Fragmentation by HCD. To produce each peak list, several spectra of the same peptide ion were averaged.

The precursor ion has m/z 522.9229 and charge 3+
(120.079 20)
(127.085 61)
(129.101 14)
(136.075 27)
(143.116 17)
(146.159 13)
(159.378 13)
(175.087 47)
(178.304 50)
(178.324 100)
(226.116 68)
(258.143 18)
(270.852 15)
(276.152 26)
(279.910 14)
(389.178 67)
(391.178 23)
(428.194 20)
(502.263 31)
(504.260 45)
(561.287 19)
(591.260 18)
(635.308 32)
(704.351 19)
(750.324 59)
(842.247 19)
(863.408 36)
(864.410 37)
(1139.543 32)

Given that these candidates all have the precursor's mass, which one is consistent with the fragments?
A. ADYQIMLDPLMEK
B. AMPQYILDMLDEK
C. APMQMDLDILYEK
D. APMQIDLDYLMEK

B (AMPQYILDMLDEK).

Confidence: secure
Peak assignments: {"y(1)-H2O": 129.101, "Imm-Y": 136.075, "a(2)": 175.087, "int(PQ)": 226.116, "y(2)-H2O": 258.143, "y(2)": 276.152, "int(PQY)": 389.178, "y(3)": 391.178, "b(4)": 428.194, "int(PQYI)": 502.263, "y(4)": 504.260, "y(9)-H2O++": 561.287, "b(5)": 591.260, "y(5)": 635.308, "b(6)": 704.351, "y(6)": 750.324, "y(7)": 863.408, "y(7) iso1": 864.410, "y(9)": 1139.543}